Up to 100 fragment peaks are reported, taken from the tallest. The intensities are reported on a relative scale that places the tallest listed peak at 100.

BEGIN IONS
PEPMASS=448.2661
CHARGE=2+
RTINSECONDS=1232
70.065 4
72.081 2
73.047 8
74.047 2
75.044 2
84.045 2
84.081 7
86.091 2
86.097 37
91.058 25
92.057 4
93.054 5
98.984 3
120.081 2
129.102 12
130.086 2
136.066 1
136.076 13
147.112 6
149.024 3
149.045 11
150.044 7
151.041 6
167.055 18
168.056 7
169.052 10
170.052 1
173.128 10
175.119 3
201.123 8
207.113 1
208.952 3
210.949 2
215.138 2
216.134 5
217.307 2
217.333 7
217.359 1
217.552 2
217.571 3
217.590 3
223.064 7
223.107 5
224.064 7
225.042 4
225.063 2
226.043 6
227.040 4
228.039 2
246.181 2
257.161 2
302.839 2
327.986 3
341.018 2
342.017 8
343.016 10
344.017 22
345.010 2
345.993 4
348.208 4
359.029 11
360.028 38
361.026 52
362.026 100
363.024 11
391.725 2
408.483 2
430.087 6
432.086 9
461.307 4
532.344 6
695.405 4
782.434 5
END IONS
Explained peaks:
ion	m/z
immonium L/I	86.097
immonium Y	136.076
y1-H2O	129.102
a2	173.128
b2	201.123
immonium K-NH3	84.081
y1	147.112
y5	532.344
y7	782.434
y6	695.405
y4	461.307
y6^2	348.208
y1-NH3	130.086
immonium V	72.081
y2	246.181
y7^2	391.725
Suggested sequence: ISYASKVK [0.99]
Modifications: none; Molecular formula: C41H70N10O12; Calculated monoisotopic mass: 894.5175 Da; Mass error: +0.2 ppm; Matched intensity: 21%; Backbone bonds with an ion: 6 of 7; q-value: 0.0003; Measured neutral mass: 894.518 Da; Stretches of unproven order: S5-K6

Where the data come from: The specimen is from Mus musculus. The study asks which proteins bind ARAF in NRAS-mutated mouse melanoma cells. Endogenous ARAF was immunoprecipitated from ARAF-only cells (BRAF and CRAF double knockout, 5 replicates) and from control cells with shRNA knockdown of ARAF (4 replicates). The immune complexes were compared by label-free quantitative LC-MS/MS. Sample details: strain: NRAS-mutated mouse melanoma cells; material: cultured melanoma cells; medium: HAM F-12 with 10% fetal bovine serum; extract: anti-ARAF immunoprecipitation, on-bead tryptic digest. Proteins were cut into peptides with trypsin. Fragmentation: HCD; instrument: Q Exactive HF-X.